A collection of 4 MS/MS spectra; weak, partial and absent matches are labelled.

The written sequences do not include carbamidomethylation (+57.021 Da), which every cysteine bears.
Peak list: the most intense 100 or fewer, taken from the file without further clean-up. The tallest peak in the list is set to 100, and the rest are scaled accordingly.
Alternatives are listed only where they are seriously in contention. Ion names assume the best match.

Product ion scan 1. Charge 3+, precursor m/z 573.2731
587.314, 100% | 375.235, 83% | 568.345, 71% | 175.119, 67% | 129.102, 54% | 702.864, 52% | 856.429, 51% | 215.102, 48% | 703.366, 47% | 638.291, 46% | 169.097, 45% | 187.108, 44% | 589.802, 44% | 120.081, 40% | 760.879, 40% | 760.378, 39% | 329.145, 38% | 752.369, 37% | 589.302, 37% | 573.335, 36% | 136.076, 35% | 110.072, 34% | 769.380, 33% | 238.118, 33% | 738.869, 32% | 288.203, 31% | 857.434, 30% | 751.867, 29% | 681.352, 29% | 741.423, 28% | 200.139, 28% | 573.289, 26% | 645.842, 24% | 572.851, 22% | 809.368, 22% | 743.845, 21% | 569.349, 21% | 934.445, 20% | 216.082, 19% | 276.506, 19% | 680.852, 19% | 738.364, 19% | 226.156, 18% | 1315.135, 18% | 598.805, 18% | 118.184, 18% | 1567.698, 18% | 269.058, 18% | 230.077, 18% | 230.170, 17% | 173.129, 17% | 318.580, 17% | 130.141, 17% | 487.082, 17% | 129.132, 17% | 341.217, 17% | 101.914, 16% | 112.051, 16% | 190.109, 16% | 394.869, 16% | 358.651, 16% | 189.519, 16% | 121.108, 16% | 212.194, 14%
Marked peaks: no assignments
Likeliest peptide: unidentified
Precursor neutral mass: 1716.797 Da

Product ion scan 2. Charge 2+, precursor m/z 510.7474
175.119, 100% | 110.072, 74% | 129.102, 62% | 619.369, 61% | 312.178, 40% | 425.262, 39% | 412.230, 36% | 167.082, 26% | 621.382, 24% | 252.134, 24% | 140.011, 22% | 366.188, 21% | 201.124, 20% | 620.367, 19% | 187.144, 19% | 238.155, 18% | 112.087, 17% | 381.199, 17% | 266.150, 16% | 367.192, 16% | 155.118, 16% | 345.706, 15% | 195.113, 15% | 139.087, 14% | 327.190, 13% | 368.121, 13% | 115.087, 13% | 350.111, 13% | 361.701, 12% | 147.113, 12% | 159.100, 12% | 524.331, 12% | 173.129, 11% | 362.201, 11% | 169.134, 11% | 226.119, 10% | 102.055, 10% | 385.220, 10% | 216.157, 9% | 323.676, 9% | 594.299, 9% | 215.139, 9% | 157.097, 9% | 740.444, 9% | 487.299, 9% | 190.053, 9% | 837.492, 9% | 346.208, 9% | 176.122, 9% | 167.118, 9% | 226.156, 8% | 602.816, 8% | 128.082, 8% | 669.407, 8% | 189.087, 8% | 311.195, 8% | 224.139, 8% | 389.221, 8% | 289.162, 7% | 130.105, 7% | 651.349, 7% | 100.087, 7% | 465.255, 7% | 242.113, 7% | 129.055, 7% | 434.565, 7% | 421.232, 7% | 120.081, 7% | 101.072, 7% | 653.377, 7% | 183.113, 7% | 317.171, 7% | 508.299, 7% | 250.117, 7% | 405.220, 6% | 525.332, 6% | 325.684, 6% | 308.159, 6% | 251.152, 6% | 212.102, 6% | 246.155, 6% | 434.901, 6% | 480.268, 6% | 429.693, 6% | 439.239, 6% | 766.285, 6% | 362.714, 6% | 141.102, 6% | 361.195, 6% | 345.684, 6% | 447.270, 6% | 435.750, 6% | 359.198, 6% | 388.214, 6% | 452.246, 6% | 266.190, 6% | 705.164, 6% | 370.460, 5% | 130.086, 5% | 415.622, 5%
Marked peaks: 175.119: y1 +R, 425.262: y3 +HL, 508.299: y4-H3PO4, 621.382: y5-H3PO4, 311.195: y5-H3PO4(2+), 110.072: immonium H, 112.087: immonium R-NH3, 176.122: y1+i
Likeliest peptide: DSVLT[Phospho]HLR
ID confidence: very likely
Lower-ranked matches: DS[Phospho]VLTHLR, long shot
PTMs: phosphorylation on T5 | Precursor neutral mass: 1019.480 Da

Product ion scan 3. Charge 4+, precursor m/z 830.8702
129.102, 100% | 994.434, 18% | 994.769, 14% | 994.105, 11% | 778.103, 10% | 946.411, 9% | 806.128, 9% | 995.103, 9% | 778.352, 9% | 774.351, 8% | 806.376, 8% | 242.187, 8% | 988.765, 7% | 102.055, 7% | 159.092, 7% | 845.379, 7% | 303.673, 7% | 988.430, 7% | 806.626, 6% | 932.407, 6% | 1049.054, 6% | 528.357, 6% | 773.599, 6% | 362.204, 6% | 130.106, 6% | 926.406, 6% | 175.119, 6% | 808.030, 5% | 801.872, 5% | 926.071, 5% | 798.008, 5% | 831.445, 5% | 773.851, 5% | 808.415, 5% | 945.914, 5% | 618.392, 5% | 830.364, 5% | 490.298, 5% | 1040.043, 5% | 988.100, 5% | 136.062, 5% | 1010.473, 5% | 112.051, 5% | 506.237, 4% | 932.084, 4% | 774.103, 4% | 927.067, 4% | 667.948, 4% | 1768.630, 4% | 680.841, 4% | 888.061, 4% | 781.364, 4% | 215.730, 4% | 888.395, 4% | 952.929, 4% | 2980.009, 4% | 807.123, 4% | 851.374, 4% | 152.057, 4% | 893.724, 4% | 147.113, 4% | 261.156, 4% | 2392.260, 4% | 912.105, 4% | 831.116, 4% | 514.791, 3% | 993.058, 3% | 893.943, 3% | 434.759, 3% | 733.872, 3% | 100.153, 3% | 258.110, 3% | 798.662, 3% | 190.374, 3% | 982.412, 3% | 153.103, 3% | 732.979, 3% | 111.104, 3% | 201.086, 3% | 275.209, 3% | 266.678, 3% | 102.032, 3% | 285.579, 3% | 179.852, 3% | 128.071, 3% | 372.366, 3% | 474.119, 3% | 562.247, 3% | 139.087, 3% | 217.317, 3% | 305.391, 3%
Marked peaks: no assignments
Likeliest peptide: no reliable match
Precursor neutral mass: 3319.452 Da

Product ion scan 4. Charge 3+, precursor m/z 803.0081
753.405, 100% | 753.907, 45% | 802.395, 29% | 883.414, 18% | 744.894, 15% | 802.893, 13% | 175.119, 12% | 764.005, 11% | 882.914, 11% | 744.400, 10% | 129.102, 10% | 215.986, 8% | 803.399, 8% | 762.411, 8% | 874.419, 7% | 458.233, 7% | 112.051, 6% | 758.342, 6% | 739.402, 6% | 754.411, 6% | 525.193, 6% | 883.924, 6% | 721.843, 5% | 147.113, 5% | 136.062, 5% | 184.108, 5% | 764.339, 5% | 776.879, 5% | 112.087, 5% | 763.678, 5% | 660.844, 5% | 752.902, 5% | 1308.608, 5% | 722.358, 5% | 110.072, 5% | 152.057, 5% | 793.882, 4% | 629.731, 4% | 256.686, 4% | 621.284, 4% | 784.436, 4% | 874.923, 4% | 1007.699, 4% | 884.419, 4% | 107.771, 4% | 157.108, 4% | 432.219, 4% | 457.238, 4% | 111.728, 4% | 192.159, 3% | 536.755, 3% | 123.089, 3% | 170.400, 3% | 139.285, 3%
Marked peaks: no assignments
Likeliest peptide: none found
Precursor neutral mass: 2406.002 Da

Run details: Species: Homo sapiens. Instrument used: Q Exactive HF.